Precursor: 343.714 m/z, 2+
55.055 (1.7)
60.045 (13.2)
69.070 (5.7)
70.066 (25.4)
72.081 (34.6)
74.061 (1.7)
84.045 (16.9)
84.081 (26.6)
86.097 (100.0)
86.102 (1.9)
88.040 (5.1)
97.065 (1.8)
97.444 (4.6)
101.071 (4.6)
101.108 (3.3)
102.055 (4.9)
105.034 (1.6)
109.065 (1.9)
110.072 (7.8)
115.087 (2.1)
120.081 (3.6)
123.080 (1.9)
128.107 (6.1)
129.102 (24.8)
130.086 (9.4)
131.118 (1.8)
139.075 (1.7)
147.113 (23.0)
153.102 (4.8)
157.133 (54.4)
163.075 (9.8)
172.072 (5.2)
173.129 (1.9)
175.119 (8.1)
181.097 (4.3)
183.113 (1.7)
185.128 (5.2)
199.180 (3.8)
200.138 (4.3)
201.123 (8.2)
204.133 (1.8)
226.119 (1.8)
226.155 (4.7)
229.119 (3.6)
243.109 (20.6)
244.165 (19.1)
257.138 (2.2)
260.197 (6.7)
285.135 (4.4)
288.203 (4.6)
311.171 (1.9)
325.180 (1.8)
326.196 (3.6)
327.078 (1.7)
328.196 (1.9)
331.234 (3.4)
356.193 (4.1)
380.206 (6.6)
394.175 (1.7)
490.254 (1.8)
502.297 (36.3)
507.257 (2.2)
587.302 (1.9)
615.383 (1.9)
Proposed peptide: AIGNALK (almost certain, 98%)
Mods: none
Chemical formula: C30H55N9O9
Calculated monoisotopic mass: 685.4123 Da
Share of listed intensity explained: 55%
Bonds covered: 5 of 6
Protein match: ATP synthase peripheral stalk subunit d, mitochondrial (Atp5pd, Q9DCX2)
Residues: 26-32
Species: Mus musculus
Annotation:
86.097: L/I immonium
157.133: a2
502.297: y5
84.081: K-NH3 immonium
129.102: y1-H2O
147.113: y1
243.109: internal GNA
130.086: y1-NH3
260.197: y2
185.128: b2
172.072: internal GN
356.193: b4
331.234: y3
101.108: K immonium
615.383: y6
328.196: a4

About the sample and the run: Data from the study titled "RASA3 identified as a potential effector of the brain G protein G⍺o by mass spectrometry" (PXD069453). Sample from Mus musculus. Whole brain lysate pretreated with GDP or GTPγS; anti-Gαo or control IgG crosslinked-bead IP; short SDS-PAGE gel plug, in-gel trypsin digestion; nanoACQUITY UPLC C18, Q Exactive Plus DDA HCD. Experimental condition: material: whole brain lysate immunoprecipitate; treatment: control IgG IP; extract: gel plug in-gel tryptic digest. The protease used was trypsin. Instrument = Q Exactive Plus; fragmentation = HCD.